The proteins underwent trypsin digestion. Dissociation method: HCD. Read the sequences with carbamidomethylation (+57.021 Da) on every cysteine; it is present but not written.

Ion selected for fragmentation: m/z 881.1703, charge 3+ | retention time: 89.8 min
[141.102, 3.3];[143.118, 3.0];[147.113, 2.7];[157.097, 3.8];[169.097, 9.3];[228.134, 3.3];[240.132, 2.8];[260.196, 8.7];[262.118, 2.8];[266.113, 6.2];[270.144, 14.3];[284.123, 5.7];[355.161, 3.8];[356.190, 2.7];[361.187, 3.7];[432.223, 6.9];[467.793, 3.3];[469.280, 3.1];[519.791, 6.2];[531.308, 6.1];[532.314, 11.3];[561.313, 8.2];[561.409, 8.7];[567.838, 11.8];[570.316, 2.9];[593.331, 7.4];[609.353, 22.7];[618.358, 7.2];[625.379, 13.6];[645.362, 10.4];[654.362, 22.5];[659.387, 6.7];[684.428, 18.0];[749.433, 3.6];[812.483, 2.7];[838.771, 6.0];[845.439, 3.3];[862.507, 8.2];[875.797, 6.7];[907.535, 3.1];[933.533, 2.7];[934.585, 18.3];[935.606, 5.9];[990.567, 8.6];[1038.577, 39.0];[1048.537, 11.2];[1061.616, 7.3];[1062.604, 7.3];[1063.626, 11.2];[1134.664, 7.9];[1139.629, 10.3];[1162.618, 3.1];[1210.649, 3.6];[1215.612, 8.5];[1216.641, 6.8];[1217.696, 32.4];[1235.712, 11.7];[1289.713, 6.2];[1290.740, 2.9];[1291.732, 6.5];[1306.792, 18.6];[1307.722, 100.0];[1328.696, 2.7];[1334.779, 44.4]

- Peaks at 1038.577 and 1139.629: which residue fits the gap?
  Delta = 101.052; match: threonine (T) (residue mass 101.048).

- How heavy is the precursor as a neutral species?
  The calculation (m/z − 1.00728) × 3 returns 2640.489 Da.

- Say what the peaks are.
  147.113 (y1) | 260.196 (y2) | 684.428 (y6) | 812.483 (y7) | 1038.577 (y9) | 519.791 (y9++) | 1139.629 (y10) | 570.316 (y10++) | 1210.649 (y11) | 1307.722 (y12) | 654.362 (y12++) | 157.097 (b2) | 228.134 (b3) | 356.190 (b5) | 469.280 (b6) | 625.379 (b7) | 934.585 (b10) | 467.793 (b10++) | 1063.626 (b11) | 532.314 (b11++) | 1134.664 (b12) | 567.838 (b12++) | 1235.712 (b13) | 618.358 (b13++) | 1334.779 (b14) | 561.313 (y10-H2O++) | 1289.713 (y12-H2O) | 645.362 (y12-H2O++) | 1217.696 (b13-H2O) | 609.353 (b13-H2O++) | 659.387 (b14-NH3++) | 141.102 (internal PA-CO) | 169.097 (internal PA) | 270.144 (internal PAT) | 355.161 (internal PEQ)

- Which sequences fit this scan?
  1. GVAGALRPLVQ(deam)ATVPATPEQPVLDLK: firm, 99%

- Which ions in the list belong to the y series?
  y1, y2, y6, y7, y9, y10, y11 and y12.

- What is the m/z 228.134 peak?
  That's b3 at m/z 228.134, in other words the first 3 residues (GVA), charge 1+.